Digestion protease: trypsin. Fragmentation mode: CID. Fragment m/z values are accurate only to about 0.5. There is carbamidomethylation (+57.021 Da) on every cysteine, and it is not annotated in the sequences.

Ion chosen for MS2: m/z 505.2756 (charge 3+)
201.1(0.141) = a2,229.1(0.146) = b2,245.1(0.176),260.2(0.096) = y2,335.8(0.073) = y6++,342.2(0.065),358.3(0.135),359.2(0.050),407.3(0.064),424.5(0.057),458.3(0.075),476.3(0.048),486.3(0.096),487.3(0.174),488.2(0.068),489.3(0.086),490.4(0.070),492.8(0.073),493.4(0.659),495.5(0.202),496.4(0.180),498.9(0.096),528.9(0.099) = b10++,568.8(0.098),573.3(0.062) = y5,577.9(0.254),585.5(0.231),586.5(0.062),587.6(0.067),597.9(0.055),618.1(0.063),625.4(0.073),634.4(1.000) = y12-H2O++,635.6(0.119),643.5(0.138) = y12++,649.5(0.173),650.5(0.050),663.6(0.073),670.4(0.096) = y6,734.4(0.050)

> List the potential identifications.
DLLEQTGSPDVVIK (confidence 99%)

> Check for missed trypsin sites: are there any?
No missed cleavages.

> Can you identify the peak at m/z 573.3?
The signal at m/z 573.3 is annotated y5: the last 5 residues (DVVIK), charge 1+.